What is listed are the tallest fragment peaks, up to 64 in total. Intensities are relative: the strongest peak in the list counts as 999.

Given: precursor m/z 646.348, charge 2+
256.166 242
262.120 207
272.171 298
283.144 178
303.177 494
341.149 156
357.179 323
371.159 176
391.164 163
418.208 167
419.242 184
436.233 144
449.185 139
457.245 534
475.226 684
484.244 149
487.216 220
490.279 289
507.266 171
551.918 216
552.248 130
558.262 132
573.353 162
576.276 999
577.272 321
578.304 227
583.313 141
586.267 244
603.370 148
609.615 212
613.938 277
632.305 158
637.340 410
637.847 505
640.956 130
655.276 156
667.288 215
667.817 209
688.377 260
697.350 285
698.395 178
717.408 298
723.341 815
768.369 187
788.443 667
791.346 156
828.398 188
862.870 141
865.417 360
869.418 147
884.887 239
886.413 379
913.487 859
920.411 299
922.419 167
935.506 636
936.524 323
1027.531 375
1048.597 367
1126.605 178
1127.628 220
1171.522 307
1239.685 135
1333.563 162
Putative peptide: QDLFANIAFPR (high)
PTMs: none
Molecular formula: C60H90N16O16
Intensity explained: 25%
Peptide ends: one end was not made by the enzyme
Order not shown by the fragments: Q1-D2, P10-R11
Assigned peaks: 272.171 y2 | 357.179 b3 | 419.242 y3 | 487.216 b4-NH3 | 490.279 y4 | 558.262 b5-NH3 | 603.370 y5 | 637.340 p-H2O++ | 637.847 p-H2O++ isotope | 717.408 y6 | 788.443 y7 | 935.506 y8 | 1048.597 y9

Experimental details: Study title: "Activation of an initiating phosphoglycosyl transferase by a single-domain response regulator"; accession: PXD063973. This one is from Myxococcus xanthus DK 1622. The sample: strain: DK1622 background; material: cells. Protein cleavage by trypsin. Instrument: Orbitrap Exploris 480, HCD.